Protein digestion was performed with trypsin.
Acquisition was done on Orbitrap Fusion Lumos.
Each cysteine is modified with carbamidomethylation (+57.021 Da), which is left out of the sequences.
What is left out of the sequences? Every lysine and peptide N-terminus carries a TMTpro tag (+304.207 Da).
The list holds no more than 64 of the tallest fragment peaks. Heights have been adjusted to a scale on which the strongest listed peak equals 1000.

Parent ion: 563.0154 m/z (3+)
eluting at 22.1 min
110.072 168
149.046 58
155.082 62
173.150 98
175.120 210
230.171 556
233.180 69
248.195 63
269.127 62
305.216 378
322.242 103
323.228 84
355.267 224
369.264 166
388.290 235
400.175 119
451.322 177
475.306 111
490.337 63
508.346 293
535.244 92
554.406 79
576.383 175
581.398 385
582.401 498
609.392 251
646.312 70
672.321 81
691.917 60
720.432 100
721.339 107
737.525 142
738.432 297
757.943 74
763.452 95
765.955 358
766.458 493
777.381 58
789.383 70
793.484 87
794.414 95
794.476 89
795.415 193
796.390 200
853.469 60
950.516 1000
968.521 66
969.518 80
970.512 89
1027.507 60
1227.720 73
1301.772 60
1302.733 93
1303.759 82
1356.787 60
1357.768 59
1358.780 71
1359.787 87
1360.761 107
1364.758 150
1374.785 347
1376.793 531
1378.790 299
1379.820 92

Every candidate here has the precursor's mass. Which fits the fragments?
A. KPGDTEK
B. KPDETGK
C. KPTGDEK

Candidate B.

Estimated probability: 99%
Peak identities: y(1) = 451.322 | y(2) = 508.346 | y(3) = 609.392 | y(4) = 738.432 | y(5) = 853.469 | y(6) = 950.516 | b(1) = 737.525 | b(1)(2+) = 369.264 | b(3)(2+) = 475.306 | y(2)-18 = 490.337 | y(4)-18 = 720.432 | tag ion = 305.216